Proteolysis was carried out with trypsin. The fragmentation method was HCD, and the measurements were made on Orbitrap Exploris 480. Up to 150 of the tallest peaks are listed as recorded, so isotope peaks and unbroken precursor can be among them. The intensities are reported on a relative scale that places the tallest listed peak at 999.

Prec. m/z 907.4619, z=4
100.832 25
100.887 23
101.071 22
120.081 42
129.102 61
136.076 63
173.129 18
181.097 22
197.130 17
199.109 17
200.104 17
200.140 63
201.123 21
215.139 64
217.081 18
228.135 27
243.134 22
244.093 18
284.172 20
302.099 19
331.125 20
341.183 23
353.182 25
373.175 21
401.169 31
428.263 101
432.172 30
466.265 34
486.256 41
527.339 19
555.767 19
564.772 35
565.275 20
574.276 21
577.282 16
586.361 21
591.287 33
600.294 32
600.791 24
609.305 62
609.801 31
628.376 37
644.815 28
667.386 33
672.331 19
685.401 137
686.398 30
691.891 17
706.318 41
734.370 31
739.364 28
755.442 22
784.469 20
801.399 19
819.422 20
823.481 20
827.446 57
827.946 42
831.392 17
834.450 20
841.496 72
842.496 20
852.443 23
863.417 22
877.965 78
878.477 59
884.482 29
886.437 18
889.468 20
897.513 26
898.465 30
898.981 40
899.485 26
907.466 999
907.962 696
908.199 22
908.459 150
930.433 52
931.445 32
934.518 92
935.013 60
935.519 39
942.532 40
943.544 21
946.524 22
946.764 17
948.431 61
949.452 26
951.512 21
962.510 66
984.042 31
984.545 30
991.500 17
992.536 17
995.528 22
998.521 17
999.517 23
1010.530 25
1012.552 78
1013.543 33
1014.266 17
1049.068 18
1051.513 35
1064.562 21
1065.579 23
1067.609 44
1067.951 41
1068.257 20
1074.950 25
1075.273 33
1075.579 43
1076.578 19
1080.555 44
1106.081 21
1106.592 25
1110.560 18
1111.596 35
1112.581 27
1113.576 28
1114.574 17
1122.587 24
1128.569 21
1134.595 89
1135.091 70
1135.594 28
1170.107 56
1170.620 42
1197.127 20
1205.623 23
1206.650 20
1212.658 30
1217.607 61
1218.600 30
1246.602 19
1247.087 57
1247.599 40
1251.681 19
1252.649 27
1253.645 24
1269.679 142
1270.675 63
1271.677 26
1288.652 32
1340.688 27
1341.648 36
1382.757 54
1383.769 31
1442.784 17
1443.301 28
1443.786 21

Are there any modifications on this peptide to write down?
None to report.

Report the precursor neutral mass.
Result 3625.818 Da; calc: (m/z − 1.00728) × 4.

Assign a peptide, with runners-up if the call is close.
EIKWDFEPTAAAGDEVITGDVIGTVQETASIVHK
P(correct): 99%
Competing matches: none

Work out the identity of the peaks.
precursor(4+) 907.466, y12 1269.679, internal-IKW 428.263, y18(2+) 934.518, y22(2+) 1134.595, y17(2+) 877.965, y9 1012.552, y22(2+)+i 1135.091, a2 215.139, internal-VQ-28 200.140, y12+i 1270.675, b10(2+) 609.305, y1-18 129.102, y18(2+)+i 935.013, y16(2+) 827.446, y23(2+) 1170.107, y13 1382.757, b7-18 930.433, y16(2+)+i 827.946, F immonium 120.081, y18(2+)+2i 935.519, b12-18 1341.648, y10 1111.596, b9-18(2+) 564.772, b10-18(2+) 600.294, y13+i 1383.769, internal-GDEV 401.169, y19(2+) 984.042, b10(2+)+i 609.801, y19(2+)+i 984.545, y11 1212.658, y8 884.482, y22(2+)+2i 1135.594, b11(2+) 644.815, y12-17 1252.649, internal-VQ 228.135, y12+2i 1271.677, y21(2+)+i 1106.592, b10-18(2+)+i 600.791, y12-17+i 1253.645, internal-PTAA 341.183, y24(2+) 1205.623, internal-PT-18 181.097, y9-17 995.528, y7 755.442, b2 243.134, Q immonium 101.071, internal-TGDV 373.175, y21(2+) 1106.081, internal-TV 201.123, y24-17(2+) 1197.127, y2 284.172, b9-18(2+)+i 565.275, y12-18 1251.681, internal-GDE 302.099, b5 672.331, b6-18 801.399, internal-AGD 244.093, internal-TV-28 173.129, internal-AAG 200.104, y13(2+) 691.891, internal-PT 199.109

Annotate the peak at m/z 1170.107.
The peak at m/z 1170.107 is the ion y23(2+), which here means the last 23 residues (AGDEVITGDVIGTVQETASIVHK), charge 2+.

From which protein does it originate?
A-type ATP synthase subunit A (atpA, Q6LYE7, Methanococcus maripaludis), residues 115 to 148.